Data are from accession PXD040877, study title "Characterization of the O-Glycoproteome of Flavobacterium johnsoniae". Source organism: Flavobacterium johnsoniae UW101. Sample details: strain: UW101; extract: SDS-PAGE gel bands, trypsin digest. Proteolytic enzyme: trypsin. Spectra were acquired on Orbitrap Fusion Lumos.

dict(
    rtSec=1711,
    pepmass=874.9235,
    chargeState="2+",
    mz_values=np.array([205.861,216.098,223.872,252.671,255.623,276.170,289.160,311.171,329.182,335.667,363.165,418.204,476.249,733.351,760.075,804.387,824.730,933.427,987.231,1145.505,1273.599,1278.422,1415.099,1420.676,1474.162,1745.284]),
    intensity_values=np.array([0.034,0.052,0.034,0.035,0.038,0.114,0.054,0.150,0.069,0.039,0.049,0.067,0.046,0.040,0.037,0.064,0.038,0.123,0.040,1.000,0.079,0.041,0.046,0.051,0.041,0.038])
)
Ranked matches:
#1 ISQFKPDEASIDENR, probability 99%
PTMs: none
Error: -3.0 ppm
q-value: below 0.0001
Source protein: DUF1697 domain-containing protein (Fjoh_2933, A5FFR8)
Species: Flavobacterium johnsoniae
Measured neutral mass: 1747.832 Da
Residues the ladder does not order: I1-Q3, P6-D7, S10-D12, N14-R15
Peak labels: 216.10 (internal SQ), 276.17 (internal FK), 289.16 (y2), 311.17 (b3-H2O), 329.18 (b3), 363.17 (internal SQF), 418.20 (y3), 476.25 (b4), 733.35 (y6), 804.39 (y7), 933.43 (y8), 1145.51 (y10), 1273.60 (y11), 1420.68 (y12)